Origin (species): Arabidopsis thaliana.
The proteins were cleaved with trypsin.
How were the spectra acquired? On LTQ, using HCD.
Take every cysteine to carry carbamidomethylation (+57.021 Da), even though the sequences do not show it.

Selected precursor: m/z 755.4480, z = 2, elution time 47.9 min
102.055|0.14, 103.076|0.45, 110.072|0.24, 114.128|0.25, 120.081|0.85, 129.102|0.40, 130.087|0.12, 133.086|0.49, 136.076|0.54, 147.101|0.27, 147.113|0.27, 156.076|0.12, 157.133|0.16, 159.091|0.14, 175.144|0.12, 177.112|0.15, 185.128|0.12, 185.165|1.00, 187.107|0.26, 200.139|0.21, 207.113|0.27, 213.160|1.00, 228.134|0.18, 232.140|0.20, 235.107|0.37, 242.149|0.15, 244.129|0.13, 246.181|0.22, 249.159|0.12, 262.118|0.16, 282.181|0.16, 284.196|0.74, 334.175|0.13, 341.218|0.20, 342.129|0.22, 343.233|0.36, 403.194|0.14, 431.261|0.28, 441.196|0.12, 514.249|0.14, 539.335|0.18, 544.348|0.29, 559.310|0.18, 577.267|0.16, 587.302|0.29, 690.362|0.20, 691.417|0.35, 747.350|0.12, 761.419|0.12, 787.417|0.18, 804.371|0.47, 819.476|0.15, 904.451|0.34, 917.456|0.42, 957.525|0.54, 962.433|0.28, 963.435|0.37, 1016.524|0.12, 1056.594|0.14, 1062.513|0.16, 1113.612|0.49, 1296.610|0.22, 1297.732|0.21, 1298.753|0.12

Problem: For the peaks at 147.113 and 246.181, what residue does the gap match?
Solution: A difference of 99.068 is observed; it matches valine (V), residue mass 99.068.

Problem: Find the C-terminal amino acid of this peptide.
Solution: Lysine, written K.

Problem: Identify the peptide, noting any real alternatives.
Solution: {"LVALGVGLEVSEPVK": 0.99}

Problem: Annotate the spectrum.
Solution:
| m/z | ion |
|---|---|
| 147.11 | y1 +K |
| 246.18 | y2 +V |
| 343.23 | y3 +P |
| 559.31 | y5 +SE |
| 787.42 | y7 +EV |
| 957.53 | y9 +GL |
| 1056.59 | y10 +V |
| 1113.61 | y11 +G |
| 1297.73 | y13 +AL |
| 213.16 | b2 +LV |
| 284.20 | b3 +A |
| 129.10 | y1-H2O |
| 130.09 | y1-NH3 |
| 185.17 | a2 |
| 242.15 | internal-ALG |
| 341.22 | internal-VALG |
| 102.06 | imm E |